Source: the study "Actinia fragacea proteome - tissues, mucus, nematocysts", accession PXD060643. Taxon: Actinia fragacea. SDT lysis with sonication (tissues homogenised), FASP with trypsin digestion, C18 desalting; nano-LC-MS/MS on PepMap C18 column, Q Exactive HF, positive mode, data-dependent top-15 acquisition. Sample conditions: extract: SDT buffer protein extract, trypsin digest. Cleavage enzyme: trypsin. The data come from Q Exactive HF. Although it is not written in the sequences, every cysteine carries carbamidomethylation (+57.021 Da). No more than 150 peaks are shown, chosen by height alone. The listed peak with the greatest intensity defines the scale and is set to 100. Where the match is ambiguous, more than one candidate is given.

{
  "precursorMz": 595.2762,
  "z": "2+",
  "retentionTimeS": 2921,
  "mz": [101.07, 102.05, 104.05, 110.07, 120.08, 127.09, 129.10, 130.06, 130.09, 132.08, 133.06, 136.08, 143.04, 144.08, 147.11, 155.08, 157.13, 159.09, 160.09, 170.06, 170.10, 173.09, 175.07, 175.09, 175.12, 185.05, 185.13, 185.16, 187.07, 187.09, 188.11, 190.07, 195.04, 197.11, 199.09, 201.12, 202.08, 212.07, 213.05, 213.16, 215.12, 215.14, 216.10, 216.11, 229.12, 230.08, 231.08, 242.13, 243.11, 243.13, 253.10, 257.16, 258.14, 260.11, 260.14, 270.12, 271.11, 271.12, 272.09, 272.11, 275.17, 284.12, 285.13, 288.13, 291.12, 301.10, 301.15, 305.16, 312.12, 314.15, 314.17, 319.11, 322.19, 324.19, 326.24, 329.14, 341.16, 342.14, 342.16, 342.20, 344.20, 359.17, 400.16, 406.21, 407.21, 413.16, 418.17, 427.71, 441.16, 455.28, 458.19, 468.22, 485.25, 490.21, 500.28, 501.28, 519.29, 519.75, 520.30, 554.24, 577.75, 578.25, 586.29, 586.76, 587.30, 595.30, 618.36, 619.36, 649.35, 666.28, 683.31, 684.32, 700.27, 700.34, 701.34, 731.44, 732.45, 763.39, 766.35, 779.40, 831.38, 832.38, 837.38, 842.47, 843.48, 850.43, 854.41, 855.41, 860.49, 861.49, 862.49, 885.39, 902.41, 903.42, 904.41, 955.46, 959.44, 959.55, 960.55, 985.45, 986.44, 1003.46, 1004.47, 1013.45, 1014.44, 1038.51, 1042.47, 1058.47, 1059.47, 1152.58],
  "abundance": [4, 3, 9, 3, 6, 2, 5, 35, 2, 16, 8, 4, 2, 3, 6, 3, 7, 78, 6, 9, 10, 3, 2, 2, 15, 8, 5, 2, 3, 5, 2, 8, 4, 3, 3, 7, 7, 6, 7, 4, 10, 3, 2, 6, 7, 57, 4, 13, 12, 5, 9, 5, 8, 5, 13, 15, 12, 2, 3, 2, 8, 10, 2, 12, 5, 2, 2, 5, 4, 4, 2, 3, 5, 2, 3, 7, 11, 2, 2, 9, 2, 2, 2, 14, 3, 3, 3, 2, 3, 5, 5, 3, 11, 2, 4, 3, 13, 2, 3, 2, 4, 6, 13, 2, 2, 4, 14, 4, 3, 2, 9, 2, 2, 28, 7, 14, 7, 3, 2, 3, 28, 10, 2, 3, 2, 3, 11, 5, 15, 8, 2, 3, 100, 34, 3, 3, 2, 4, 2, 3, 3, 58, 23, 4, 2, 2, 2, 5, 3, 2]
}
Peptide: WTAMNTYFR (0.99)
Formula: C55H76N14O14S
Calculated monoisotopic mass: 1188.5386 Da
Backbone bonds with an ion: 8 of 8
Precursor neutral mass: 1188.538 Da
Ion assignments: y1 (175.12), y2 (322.19), y3 (485.25), y4 (586.29), y5 (700.34), y6 (831.38), y7 (902.41), y8 (1003.46), b2 (288.13), b3 (359.17), b4 (490.21), y2-NH3 (305.16), y3-NH3 (468.22), y5-NH3 (683.31), y7-NH3 (885.39), y8-H2O (985.45), y8-NH3 (986.44), b2-H2O (270.12), b3-H2O (341.16), a2 (260.14), parent-NH3++ (586.76), TA-H2O internal (155.08), TA internal (173.09), NT internal (216.10), TAMN internal (418.17), immonium M (104.05), immonium F (120.08), immonium Y (136.08), immonium W (159.09), immonium W isotope (160.09), b2-H2O isotope (271.12), b3-H2O isotope (342.16), y4 isotope (587.30), y5-NH3 isotope (684.32), y5 isotope (701.34), y6 isotope (832.38), y7 isotope (903.42), y8 isotope (1004.47)